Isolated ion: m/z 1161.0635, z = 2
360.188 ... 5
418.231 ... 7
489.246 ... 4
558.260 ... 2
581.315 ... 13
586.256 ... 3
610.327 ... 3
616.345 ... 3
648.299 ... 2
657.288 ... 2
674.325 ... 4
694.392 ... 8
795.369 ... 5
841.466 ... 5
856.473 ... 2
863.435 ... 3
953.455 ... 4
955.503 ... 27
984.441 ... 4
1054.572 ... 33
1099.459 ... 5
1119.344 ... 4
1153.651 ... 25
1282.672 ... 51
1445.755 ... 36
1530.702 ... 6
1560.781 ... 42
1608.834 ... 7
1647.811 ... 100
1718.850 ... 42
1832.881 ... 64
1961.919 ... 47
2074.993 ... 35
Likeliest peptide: VM[+15.9949]LENASDYEVVNFLYATAR
Est. probability: 0.99
Alternative assignments: none close
Monoisotopic mass: 2320.1045 Da
Explained intensity: 91%
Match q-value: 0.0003
Order taken from the database: V1-M2, Y16-R20
Peak identities: 360.188 is b3; 489.246 is b4; 581.315 is y5; 586.256 is b5-NH3; 610.327 is b6-CH4SO; 657.288 is b6-NH3; 674.325 is b6; 694.392 is y6; 841.466 is y7; 955.503 is y8; 1054.572 is y9; 1153.651 is y10; 1282.672 is y11; 1445.755 is y12; 1560.781 is y13; 1647.811 is y14; 1718.850 is y15; 1832.881 is y16; 1961.919 is y17; 2074.993 is y18

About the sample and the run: This sample is of Arabidopsis thaliana origin. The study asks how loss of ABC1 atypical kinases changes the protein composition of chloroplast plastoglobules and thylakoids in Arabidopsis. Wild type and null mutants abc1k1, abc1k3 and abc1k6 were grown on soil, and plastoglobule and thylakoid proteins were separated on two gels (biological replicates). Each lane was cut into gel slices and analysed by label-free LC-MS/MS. Experimental condition: strain: Col-0; time: 2.5 weeks growth; medium: soil, 16 hour photoperiod. Digested with trypsin. Spectra from Q Exactive.